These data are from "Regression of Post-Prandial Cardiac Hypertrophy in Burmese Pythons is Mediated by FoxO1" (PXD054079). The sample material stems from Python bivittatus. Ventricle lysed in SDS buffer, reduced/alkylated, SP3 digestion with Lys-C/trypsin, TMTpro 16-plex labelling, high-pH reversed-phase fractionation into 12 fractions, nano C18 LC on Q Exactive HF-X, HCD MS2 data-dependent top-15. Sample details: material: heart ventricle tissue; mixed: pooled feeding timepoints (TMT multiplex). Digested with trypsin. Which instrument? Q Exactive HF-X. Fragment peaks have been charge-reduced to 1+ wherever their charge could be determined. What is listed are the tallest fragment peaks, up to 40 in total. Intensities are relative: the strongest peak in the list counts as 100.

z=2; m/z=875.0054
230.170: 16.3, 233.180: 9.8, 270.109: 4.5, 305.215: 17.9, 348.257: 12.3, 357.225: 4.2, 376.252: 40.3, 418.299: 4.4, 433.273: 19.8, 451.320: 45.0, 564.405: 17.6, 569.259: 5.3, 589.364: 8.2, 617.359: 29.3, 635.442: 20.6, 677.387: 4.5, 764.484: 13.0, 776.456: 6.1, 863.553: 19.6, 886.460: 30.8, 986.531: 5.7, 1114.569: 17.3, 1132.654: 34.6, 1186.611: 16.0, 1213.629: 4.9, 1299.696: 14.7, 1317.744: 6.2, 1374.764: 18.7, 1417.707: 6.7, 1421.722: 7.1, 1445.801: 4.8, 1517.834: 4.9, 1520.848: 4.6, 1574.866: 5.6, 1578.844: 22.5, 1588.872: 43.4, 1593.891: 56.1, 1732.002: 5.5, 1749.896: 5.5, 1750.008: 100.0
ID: [TMTpro]-AGPSPGDVEAIK[TMTpro]
P(correct): 99%
Next best: none close
Modified residues: a TMTpro tag on the N-terminus and a TMTpro tag on K12; Calculated mass: 1747.9965 Da; Precursor error: -0.2 ppm; Protein match: U2 small nuclear ribonucleoprotein A' (SNRPA1, A0A9F2N3C3); Protein positions: 217-228; Stretches of unproven order: P3-S4, P5-D7
Fragment matches: 270.109 (int. PGD), 305.215 (intact tag), 348.257 (a1), 376.252 (b1), 433.273 (b2), 451.320 (y1), 564.405 (y2), 569.259 (int. PGDVEA), 589.364 (a4), 617.359 (b4), 635.442 (y3), 764.484 (y4), 863.553 (y5), 886.460 (b7), 1114.569 (b9), 1132.654 (y8)